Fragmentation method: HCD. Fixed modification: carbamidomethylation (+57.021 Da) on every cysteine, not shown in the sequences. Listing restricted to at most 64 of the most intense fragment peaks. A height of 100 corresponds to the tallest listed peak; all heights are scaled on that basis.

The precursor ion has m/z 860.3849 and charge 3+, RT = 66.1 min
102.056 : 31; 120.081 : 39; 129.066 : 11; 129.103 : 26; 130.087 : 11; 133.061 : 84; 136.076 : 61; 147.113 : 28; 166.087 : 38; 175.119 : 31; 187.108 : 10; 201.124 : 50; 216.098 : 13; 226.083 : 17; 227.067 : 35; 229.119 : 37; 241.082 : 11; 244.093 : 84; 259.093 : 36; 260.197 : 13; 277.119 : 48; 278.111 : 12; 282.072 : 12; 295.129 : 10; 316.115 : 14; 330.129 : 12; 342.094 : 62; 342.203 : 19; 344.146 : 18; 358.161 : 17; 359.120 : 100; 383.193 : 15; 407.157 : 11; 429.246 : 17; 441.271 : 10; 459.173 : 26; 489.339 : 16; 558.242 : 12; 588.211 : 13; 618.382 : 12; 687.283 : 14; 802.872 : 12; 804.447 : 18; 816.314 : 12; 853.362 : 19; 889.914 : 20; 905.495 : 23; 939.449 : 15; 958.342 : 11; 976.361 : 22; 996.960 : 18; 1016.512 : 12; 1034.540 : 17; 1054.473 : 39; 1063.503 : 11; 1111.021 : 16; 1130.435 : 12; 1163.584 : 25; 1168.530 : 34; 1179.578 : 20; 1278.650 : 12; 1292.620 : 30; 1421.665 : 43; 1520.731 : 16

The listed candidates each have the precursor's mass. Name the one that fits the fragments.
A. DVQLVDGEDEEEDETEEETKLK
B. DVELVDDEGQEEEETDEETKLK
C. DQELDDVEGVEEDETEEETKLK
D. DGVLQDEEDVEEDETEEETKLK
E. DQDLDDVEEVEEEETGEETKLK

Pick E, DQDLDDVEEVEEEETGEETKLK. b and y ions matched in the spectrum: 4 for A, 5 for B, 6 for C, 4 for D and 19 for E.

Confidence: confident
Peak identities:
* 102.06 = imm E
* 129.10 = y1-H2O+
* 130.09 = y1-NH3+
* 147.11 = y1+
* 201.12 = internal DL-CO
* 216.10 = a2+
* 226.08 = b2-H2O+
* 227.07 = b2-NH3+
* 229.12 = internal DL
* 241.08 = internal EE-H2O
* 244.09 = b2+
* 259.09 = internal EE
* 260.20 = y2+
* 316.12 = internal GEE
* 330.13 = internal DDV
* 342.09 = b3-NH3+
* 344.15 = internal DLD
* 358.16 = internal VEE
* 359.12 = b3+
* 459.17 = internal DLDD
* 489.34 = y4+
* 618.38 = y5+
* 804.45 = y7+
* 889.91 = y15++
* 905.50 = y8+
* 939.45 = y16++
* 996.96 = y17++
* 1034.54 = y9+
* 1054.47 = y18++
* 1111.02 = y19++
* 1163.58 = y10+
* 1168.53 = y20++
* 1292.62 = y11+
* 1421.67 = y12+
* 1520.73 = y13+